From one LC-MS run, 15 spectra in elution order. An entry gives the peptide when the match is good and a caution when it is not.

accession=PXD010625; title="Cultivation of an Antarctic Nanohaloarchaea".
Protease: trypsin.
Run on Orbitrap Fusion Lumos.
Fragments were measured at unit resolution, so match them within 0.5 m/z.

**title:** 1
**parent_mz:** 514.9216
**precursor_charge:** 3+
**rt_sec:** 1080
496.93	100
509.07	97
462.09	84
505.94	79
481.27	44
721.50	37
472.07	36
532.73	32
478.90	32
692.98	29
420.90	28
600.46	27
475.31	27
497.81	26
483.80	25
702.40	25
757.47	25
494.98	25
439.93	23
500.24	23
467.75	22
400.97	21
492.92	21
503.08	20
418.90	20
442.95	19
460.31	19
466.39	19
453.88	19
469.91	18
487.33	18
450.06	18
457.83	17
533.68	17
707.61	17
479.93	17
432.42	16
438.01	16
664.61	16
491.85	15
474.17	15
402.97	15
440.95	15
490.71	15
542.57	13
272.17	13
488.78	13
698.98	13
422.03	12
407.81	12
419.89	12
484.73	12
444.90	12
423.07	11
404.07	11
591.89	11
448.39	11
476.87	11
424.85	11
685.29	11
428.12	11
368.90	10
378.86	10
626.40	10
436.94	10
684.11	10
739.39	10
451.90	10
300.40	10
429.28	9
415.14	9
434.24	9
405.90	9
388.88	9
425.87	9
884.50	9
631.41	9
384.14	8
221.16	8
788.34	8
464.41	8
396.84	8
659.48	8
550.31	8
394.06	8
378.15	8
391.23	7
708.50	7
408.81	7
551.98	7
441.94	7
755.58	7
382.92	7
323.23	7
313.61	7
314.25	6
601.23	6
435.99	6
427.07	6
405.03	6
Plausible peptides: unassigned

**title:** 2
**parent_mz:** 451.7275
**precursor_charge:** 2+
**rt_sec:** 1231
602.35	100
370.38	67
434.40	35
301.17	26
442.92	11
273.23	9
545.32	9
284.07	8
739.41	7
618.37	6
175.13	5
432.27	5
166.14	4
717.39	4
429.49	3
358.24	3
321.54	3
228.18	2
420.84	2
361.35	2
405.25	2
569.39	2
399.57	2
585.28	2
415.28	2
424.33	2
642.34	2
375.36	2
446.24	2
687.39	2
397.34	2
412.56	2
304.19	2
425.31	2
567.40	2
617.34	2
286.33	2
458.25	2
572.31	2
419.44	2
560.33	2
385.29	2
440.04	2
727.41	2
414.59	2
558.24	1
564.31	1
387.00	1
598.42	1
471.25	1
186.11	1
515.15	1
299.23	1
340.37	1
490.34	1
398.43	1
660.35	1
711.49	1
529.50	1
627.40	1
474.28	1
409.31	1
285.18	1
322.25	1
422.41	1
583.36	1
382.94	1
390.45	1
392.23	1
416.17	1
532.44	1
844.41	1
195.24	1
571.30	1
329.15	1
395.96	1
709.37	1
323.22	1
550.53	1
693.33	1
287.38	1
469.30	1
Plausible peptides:
* YHGLQER: probable, 90%
Elemental formula: C39H59N13O12; Calculated mass: 901.4406 Da; Matched intensity: 63%; Backbone bonds with an ion: 5 of 6; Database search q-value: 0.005; Stretches of unproven order: Q5-E6
Labelled peaks:
175.13 → y(1)
432.27 → y(3)
545.32 → y(4)
602.35 → y(5)
739.41 → y(6)
370.38 → y(6)^2
301.17 → b(2)
358.24 → b(3)
415.28 → y(3)-NH3
585.28 → y(5)-NH3
284.07 → b(2)-NH3
273.23 → a(2) or y(4)^2
442.92 → precursor-H2O^2

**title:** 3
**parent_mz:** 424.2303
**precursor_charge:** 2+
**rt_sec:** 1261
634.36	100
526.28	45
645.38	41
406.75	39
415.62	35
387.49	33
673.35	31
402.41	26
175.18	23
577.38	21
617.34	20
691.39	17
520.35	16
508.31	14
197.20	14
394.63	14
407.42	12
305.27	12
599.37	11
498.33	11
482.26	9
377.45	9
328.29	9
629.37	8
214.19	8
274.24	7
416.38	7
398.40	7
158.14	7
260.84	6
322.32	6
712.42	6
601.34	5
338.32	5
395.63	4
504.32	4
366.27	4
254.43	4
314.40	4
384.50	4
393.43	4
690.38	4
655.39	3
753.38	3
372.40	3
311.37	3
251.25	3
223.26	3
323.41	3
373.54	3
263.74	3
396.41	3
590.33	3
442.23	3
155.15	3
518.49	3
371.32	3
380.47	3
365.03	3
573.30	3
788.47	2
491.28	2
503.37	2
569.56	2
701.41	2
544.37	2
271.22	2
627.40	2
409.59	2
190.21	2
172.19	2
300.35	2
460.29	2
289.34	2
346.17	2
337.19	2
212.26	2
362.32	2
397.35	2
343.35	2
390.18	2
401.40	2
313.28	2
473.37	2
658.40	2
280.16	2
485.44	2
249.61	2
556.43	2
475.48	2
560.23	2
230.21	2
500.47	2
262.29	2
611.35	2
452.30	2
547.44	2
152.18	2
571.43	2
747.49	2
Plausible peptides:
* GRGGPTFR: probable, 85%
Elemental formula: C36H58N14O10; Calculated mass: 846.4460 Da; Matched intensity: 47%; Backbone bonds with an ion: 5 of 7; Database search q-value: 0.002; Stretches of unproven order: G1-R2, P5-T6
Labelled peaks:
175.18 → y(1)
322.32 → y(2)
520.35 → y(4)
577.38 → y(5)
634.36 → y(6)
214.19 → b(2)
271.22 → b(3)
328.29 → b(4)
526.28 → b(6)
673.35 → b(7)
158.14 → y(1)-NH3
305.27 → y(2)-NH3
617.34 → y(6)-NH3
197.20 → b(2)-NH3
508.31 → b(6)-H2O
655.39 → b(7)-H2O
498.33 → a(6)
415.62 → precursor-H2O^2

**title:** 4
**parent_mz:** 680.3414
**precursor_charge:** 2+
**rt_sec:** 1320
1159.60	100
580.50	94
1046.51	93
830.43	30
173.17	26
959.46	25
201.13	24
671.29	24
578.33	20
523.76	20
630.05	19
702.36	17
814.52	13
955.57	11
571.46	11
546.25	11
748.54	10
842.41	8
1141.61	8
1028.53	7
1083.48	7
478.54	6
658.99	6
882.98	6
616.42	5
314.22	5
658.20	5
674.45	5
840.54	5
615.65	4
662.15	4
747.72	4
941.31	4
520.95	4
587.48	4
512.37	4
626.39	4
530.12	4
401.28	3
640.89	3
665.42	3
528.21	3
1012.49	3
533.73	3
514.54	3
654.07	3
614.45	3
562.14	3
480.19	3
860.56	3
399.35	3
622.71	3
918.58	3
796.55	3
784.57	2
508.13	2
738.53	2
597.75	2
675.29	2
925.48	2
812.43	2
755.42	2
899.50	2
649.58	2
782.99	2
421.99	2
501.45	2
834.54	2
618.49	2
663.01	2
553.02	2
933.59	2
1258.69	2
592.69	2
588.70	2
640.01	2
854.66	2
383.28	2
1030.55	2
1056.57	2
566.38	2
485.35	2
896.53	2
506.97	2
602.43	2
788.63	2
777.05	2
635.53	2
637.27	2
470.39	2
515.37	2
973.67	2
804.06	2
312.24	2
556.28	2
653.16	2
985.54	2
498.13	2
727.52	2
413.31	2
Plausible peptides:
* TVLSEKRPEDGE: secure, 98%
Elemental formula: C56H94N16O23; Calculated mass: 1358.6678 Da; Matched intensity: 71%; Backbone bonds with an ion: 8 of 11; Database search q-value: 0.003; Stretches of unproven order: P8-D10, G11-E12
Labelled peaks:
546.25 → y(5)
702.36 → y(6)
830.43 → y(7)
959.46 → y(8)
1046.51 → y(9)
523.76 → y(9)^2
1159.60 → y(10)
580.50 → y(10)^2
630.05 → y(11)^2
201.13 → b(2)
314.22 → b(3)
401.28 → b(4)
814.52 → b(7)
578.33 → b(10)^2
528.21 → y(5)-H2O
812.43 → y(7)-H2O
1028.53 → y(9)-H2O
1141.61 → y(10)-H2O
571.46 → y(10)-H2O^2
512.37 → b(5)-H2O
796.55 → b(7)-H2O
173.17 → a(2)
671.29 → precursor-H2O^2

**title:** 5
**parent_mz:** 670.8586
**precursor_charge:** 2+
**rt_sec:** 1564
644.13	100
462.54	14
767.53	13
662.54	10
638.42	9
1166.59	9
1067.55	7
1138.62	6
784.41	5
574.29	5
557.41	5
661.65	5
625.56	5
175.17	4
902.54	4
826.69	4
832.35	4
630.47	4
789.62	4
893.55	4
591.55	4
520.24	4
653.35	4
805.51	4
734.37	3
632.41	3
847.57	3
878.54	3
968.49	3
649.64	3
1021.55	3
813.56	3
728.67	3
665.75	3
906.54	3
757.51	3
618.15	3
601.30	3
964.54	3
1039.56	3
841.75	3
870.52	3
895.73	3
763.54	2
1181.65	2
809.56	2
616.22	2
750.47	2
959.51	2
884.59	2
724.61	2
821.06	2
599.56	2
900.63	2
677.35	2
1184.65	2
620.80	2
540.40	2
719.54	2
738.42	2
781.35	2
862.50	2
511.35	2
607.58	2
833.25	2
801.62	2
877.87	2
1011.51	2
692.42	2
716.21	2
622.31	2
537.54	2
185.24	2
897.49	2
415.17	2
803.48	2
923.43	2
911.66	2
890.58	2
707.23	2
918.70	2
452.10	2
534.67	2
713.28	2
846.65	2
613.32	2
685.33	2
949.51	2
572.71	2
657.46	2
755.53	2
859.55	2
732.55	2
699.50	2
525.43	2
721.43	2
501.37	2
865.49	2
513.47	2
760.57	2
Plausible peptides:
* AAC(+57.02)DRPLPSVVR: probable, 95%
Elemental formula: C56H97N19O17S; Calculated mass: 1339.7031 Da; Matched intensity: 20%; Backbone bonds with an ion: 6 of 11; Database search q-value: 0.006; Stretches of unproven order: A1-D4, P6-L7, P8-S9
Labelled peaks:
175.17 → y(1)
557.41 → y(5)
767.53 → y(7)
462.54 → y(8)^2
574.29 → b(5)
784.41 → b(7)
968.49 → b(9)
1067.55 → b(10)
1166.59 → b(11)
540.40 → y(5)-NH3
750.47 → y(7)-NH3
1181.65 → y(10)-NH3
1039.56 → a(10)
1138.62 → a(11)

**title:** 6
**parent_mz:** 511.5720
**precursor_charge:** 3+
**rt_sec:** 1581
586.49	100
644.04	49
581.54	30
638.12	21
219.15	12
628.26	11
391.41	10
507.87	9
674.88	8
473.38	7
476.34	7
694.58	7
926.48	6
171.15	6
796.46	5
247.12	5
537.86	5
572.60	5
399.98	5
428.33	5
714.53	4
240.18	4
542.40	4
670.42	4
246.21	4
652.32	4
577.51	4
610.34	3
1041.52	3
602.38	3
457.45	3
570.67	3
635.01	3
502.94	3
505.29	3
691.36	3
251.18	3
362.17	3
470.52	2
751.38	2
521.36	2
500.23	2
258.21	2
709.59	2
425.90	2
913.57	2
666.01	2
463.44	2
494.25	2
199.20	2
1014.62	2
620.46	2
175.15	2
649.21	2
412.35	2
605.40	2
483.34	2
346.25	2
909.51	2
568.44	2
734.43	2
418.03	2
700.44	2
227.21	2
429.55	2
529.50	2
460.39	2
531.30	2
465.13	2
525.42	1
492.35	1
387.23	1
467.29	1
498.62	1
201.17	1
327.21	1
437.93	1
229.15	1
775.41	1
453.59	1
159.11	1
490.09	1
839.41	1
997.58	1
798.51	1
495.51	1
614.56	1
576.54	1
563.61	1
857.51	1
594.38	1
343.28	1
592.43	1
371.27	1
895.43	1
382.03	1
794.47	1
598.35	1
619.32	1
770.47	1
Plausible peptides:
* DMDPEAIRETEAR: secure, 98%
Elemental formula: C61H101N19O25S; Calculated mass: 1531.6937 Da; Matched intensity: 42%; Backbone bonds with an ion: 6 of 12; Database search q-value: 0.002; Stretches of unproven order: E5-E9, T10-E11, A12-R13
Labelled peaks:
246.21 → y(2)
476.34 → y(4)
537.86 → y(9)^2
586.49 → y(10)^2
391.41 → y(10)^3
644.04 → y(11)^2
709.59 → y(12)^2
247.12 → b(2)
362.17 → b(3)
219.15 → a(2)

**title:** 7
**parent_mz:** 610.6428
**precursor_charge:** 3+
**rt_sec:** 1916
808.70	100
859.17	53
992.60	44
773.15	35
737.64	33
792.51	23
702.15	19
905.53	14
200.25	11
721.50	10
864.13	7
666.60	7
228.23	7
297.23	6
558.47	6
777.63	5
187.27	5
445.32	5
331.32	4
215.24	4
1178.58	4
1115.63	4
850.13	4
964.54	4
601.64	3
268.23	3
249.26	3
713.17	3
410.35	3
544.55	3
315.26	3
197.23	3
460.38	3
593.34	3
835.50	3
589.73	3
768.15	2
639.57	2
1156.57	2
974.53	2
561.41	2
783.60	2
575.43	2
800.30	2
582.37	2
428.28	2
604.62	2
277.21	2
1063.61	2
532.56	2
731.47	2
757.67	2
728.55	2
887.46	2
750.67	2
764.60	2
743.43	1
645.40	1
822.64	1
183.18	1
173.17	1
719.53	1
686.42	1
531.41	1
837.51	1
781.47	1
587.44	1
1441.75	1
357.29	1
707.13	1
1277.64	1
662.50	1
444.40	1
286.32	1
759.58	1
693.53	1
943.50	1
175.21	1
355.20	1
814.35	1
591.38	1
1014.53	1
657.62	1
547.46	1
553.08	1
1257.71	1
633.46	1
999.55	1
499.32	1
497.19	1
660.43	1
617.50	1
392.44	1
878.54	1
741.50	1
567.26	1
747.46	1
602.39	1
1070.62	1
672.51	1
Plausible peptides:
* ITAAAADEAERAAEWVR: secure, 99%
Elemental formula: C78H124N24O27; Calculated mass: 1828.9068 Da; Matched intensity: 50%; Backbone bonds with an ion: 8 of 16; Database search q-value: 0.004; Stretches of unproven order: D7-E8, A9-E14, W15-R17
Labelled peaks:
460.38 → y(3)
544.55 → y(9)^2
666.60 → y(11)^2
702.15 → y(12)^2
737.64 → y(13)^2
773.15 → y(14)^2
808.70 → y(15)^2
859.17 → y(16)^2
215.24 → b(2)
197.23 → b(2)-H2O
268.23 → b(3)-H2O
410.35 → b(5)-H2O
187.27 → a(2)

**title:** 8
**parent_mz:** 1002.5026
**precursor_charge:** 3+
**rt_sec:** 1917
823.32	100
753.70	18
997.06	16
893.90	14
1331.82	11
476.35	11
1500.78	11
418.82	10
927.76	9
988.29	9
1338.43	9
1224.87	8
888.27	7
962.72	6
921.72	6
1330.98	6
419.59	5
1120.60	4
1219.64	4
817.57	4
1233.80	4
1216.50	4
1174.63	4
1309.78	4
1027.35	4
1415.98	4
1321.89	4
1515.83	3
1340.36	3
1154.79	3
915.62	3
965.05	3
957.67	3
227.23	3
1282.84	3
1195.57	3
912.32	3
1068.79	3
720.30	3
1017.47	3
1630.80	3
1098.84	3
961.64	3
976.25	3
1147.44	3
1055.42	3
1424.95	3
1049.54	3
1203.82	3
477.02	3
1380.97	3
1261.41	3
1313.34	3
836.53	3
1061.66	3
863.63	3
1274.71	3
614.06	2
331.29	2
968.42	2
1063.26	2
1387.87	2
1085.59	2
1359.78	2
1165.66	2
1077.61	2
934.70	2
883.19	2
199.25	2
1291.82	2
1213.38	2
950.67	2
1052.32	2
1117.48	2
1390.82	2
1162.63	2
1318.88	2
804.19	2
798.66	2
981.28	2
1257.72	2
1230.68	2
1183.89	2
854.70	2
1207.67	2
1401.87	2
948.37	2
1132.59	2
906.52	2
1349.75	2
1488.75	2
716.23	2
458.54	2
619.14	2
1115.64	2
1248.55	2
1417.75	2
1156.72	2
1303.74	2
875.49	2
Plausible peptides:
* LLTPDGPVSGRYEDGVIVADDGRYEVGR: secure, 98%
Elemental formula: C130H205N37O45; Calculated mass: 3004.4890 Da; Matched intensity: 20%; Backbone bonds with an ion: 9 of 27; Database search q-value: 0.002; Stretches of unproven order: P4-D5, G6-D14, G15-V16, I17-D20, G22-E25, G27-R28
Labelled peaks:
331.29 → y(3)
836.53 → y(7)
418.82 → y(7)^2
476.35 → y(8)^2
1349.75 → y(12)
753.70 → y(14)^2
1233.80 → y(23)^2
893.90 → y(25)^3
227.23 → b(2)
1500.78 → b(14)
1085.59 → b(21)^2
1338.43 → b(25)^2
1387.87 → b(26)^2
199.25 → a(2)

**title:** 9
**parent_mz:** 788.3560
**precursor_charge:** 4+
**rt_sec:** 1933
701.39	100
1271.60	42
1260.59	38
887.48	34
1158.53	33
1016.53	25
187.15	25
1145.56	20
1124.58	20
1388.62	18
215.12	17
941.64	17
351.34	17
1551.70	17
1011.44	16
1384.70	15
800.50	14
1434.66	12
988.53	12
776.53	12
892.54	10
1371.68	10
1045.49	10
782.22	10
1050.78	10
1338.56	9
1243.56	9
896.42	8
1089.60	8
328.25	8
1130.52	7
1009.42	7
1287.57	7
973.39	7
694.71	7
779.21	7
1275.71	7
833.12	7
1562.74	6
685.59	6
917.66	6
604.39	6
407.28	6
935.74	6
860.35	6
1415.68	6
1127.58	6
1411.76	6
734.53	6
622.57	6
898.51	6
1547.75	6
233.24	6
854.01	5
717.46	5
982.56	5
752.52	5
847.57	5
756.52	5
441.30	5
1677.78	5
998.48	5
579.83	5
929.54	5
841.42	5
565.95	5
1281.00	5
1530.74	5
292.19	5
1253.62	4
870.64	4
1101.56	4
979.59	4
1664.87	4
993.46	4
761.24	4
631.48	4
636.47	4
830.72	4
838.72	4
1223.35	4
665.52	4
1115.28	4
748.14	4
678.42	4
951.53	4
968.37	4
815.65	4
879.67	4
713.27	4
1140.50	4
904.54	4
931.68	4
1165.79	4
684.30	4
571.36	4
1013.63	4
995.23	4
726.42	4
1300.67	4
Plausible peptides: unknown

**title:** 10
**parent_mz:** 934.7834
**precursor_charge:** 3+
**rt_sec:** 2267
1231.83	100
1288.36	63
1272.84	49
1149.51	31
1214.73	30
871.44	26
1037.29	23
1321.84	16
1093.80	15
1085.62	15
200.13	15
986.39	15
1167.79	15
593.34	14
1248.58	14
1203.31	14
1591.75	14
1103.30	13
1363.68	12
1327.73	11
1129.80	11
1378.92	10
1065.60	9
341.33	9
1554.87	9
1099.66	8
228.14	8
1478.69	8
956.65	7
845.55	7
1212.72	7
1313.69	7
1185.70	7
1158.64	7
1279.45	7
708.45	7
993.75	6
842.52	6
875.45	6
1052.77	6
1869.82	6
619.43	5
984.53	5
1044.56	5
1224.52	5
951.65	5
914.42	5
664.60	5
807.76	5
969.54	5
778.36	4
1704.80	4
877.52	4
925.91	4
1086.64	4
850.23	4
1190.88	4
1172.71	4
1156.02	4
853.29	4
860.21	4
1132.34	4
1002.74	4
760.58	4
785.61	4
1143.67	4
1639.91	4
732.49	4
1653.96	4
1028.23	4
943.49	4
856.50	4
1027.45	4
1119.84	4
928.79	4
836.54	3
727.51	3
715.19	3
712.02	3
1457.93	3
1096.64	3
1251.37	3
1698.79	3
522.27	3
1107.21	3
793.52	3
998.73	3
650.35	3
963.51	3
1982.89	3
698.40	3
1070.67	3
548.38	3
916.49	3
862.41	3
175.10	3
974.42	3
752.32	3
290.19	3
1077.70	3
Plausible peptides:
* NLLGAETVREQLDDVYDYDAAFER: probable, 90%
Elemental formula: C122H184N32O44; Calculated mass: 2801.3144 Da; Matched intensity: 46%; Backbone bonds with an ion: 16 of 23; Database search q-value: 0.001; Stretches of unproven order: N1-L2, A5-E6, V8-Q11, A21-E23
Labelled peaks:
175.10 → y(1)
522.27 → y(4)
593.34 → y(5)
708.45 → y(6)
871.44 → y(7)
986.39 → y(8)
1149.51 → y(9)
1248.58 → y(10)
1363.68 → y(11)
1478.69 → y(12)
1591.75 → y(13)
1052.77 → y(17)^2
1103.30 → y(18)^2
1203.31 → y(20)^2
1231.83 → y(21)^2
1288.36 → y(22)^2
228.14 → b(2)
341.33 → b(3)
1554.87 → b(14)
1653.96 → b(15)
1065.60 → b(10)-H2O
200.13 → a(2)
1167.79 → y(19)^2 or b(21)-H2O^2

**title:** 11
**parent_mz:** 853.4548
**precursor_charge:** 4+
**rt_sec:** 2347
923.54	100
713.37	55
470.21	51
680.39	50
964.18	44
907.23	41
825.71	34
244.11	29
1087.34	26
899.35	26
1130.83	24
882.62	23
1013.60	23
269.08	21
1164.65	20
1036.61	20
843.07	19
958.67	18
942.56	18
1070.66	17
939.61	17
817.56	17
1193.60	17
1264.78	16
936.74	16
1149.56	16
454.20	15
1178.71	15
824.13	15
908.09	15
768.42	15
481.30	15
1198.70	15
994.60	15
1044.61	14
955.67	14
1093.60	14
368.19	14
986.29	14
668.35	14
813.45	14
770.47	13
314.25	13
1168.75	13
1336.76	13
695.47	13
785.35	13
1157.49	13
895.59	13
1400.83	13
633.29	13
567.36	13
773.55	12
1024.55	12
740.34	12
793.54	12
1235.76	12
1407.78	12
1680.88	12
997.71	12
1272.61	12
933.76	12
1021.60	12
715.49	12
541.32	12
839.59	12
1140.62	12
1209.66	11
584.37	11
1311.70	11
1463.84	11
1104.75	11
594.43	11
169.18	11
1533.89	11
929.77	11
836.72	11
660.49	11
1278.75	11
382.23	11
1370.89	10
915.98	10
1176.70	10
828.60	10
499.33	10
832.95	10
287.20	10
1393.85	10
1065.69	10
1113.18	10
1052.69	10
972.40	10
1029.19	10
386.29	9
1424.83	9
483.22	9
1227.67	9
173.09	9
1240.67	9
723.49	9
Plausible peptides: no peptide assigned

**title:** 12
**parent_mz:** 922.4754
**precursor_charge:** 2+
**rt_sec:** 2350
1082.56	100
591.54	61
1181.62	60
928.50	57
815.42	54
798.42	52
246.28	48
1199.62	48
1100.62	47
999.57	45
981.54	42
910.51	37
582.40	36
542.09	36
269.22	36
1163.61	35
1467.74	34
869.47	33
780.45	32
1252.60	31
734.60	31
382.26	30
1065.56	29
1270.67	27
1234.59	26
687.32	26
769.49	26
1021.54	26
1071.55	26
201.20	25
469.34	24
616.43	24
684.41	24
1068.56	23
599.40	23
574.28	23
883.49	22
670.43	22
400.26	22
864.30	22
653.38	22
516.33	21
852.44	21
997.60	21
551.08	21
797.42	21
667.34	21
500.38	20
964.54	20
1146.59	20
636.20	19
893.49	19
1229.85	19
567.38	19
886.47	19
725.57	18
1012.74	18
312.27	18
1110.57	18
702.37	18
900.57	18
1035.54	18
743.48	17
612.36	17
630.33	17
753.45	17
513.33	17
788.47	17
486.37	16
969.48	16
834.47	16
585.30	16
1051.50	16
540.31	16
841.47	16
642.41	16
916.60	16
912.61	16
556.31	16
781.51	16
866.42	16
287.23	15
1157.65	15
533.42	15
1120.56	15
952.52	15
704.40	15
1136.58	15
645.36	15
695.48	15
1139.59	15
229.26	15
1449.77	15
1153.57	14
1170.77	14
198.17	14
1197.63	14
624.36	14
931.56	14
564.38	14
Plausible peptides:
* LSEADNGQLATVAQSILN: secure, 99%
Elemental formula: C77H130N22O30; Calculated mass: 1842.9323 Da; Matched intensity: 35%; Backbone bonds with an ion: 11 of 17; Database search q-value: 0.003; Stretches of unproven order: L1-S2, E3-D5, Q14-I16, L17-N18
Labelled peaks:
246.28 → y(2)
574.28 → y(5)
645.36 → y(6)
916.60 → y(9)
1157.65 → y(11)
201.20 → b(2)
516.33 → b(5)
630.33 → b(6)
687.32 → b(7)
815.42 → b(8)
928.50 → b(9)
999.57 → b(10)
1100.62 → b(11)
1199.62 → b(12)
1270.67 → b(13)
312.27 → b(3)-H2O
612.36 → b(6)-H2O
797.42 → b(8)-H2O
798.42 → b(8)-NH3
910.51 → b(9)-H2O
981.54 → b(10)-H2O
1082.56 → b(11)-H2O
1181.62 → b(12)-H2O
1467.74 → b(15)-H2O

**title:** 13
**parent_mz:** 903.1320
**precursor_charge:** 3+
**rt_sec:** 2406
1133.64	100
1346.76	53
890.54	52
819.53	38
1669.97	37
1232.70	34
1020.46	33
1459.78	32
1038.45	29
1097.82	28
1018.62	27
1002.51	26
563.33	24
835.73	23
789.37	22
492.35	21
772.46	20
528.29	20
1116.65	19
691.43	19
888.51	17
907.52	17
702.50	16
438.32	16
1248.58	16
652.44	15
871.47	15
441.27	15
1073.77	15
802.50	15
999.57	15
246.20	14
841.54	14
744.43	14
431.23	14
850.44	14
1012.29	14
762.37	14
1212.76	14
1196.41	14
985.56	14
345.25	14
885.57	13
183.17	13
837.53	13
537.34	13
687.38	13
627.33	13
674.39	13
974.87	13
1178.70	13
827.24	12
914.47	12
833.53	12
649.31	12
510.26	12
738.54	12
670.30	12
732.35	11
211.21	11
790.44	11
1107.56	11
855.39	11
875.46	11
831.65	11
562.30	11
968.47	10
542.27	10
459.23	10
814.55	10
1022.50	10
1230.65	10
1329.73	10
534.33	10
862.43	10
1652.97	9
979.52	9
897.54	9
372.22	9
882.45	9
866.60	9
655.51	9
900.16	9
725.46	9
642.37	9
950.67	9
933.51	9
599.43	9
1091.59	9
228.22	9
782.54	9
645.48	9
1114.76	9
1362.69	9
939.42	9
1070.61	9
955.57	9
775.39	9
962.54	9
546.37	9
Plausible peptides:
* SNTSSPIYGMPILNVDQAQQAFVVK: secure, 99%
Elemental formula: C120H191N31O38S; Calculated mass: 2706.3687 Da; Matched intensity: 45%; Backbone bonds with an ion: 16 of 24; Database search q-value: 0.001; Stretches of unproven order: S1-I7, P11-I12, V24-K25
Labelled peaks:
246.20 → y(2)
345.25 → y(3)
492.35 → y(4)
563.33 → y(5)
691.43 → y(6)
819.53 → y(7)
890.54 → y(8)
1018.62 → y(9)
1133.64 → y(10)
1232.70 → y(11)
1346.76 → y(12)
1459.78 → y(13)
1669.97 → y(15)
835.73 → y(15)^2
687.38 → b(7)
850.44 → b(8)
907.52 → b(9)
1038.45 → b(10)
1248.58 → b(12)
738.54 → b(14)^2
228.22 → y(2)-H2O
802.50 → y(7)-NH3
1329.73 → y(12)-NH3
1652.97 → y(15)-NH3
372.22 → b(4)-H2O
459.23 → b(5)-H2O
670.30 → b(7)-NH3
1020.46 → b(10)-H2O
1230.65 → b(12)-H2O

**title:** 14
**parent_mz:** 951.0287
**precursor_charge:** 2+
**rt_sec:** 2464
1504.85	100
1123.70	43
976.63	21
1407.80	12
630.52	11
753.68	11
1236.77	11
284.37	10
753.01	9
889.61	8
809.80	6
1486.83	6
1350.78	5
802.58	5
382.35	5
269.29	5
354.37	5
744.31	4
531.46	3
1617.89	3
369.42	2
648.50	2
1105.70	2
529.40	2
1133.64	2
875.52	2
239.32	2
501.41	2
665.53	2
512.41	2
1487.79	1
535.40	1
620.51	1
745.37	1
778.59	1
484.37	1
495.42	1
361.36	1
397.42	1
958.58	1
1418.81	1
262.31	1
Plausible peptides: unassigned

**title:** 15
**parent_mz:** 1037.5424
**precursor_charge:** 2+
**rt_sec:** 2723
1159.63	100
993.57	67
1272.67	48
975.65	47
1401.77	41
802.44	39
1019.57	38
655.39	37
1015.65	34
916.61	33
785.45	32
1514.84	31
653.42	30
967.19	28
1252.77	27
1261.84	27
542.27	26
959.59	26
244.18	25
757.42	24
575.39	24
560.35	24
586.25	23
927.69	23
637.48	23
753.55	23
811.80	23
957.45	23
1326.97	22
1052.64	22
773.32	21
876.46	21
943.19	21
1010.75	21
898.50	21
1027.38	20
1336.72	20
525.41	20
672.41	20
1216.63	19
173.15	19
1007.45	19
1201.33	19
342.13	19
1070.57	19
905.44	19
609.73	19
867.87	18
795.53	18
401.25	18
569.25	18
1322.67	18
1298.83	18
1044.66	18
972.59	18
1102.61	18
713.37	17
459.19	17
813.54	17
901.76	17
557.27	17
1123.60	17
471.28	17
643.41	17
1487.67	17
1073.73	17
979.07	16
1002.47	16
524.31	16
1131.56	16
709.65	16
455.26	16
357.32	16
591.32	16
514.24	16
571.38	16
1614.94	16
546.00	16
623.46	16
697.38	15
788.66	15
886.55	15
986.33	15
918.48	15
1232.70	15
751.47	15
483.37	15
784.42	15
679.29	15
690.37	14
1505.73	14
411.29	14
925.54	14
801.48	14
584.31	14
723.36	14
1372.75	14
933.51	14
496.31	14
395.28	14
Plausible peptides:
* SIEETLEIGWDLLSMLPK: secure, 99%
Elemental formula: C94H152N20O30S; Calculated mass: 2073.0704 Da; Matched intensity: 27%; Backbone bonds with an ion: 11 of 17; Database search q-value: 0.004; Stretches of unproven order: S1-E4, S14-M15, P17-K18
Labelled peaks:
244.18 → y(2)
357.32 → y(3)
575.39 → y(5)
801.48 → y(7)
916.61 → y(8)
1102.61 → y(9)
1159.63 → y(10)
1272.67 → y(11)
1401.77 → y(12)
1514.84 → y(13)
459.19 → b(4)
560.35 → b(5)
802.44 → b(7)
972.59 → b(9)
471.28 → y(4)-NH3
542.27 → b(5)-H2O
655.39 → b(6)-H2O
784.42 → b(7)-H2O
173.15 → a(2)
898.50 → y(8)-H2O or b(8)-NH3